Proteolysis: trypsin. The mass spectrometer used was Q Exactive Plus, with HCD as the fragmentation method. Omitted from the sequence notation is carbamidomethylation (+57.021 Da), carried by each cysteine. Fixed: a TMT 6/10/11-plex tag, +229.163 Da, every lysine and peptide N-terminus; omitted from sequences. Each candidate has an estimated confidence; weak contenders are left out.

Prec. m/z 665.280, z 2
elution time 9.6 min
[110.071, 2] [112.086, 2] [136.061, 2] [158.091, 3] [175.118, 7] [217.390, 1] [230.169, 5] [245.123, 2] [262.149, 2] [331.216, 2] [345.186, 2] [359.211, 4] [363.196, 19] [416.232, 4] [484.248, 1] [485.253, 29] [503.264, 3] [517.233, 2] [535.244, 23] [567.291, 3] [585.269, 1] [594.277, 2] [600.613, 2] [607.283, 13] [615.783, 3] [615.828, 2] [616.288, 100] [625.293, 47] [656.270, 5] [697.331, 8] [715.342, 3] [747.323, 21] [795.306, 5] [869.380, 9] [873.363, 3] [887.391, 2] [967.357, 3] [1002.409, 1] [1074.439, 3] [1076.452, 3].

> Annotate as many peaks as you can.
175.118 = y1 | 262.149 = y2 | 363.196 = y3 | 535.244 = y5 | 747.323 = y7 | 359.211 = b1 | 416.232 = b2 | 795.306 = b5 | 967.357 = b7 | 158.091 = y1-NH3 | 245.123 = y2-NH3 | 345.186 = y3-H2O | 517.233 = y5-H2O | 873.363 = y9-H3PO4 | 485.253 = b3-H3PO4 | 697.331 = b5-H3PO4 | 869.380 = b7-H3PO4 | 331.216 = a1 | 616.288 = precursor-H3PO4^2+ | 656.270 = precursor-H2O^2+ | 112.086 = immonium R-NH3 | 230.169 = whole tag

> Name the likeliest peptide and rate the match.
EGS[Phospho]PDGDTSR, near certain

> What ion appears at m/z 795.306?
m/z 795.306 is identified as b5, representing the first 5 residues (EGSPD), charge 1+.

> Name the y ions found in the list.
y1, y2, y3, y5 and y7.

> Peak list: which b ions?
b1, b2, b5 and b7.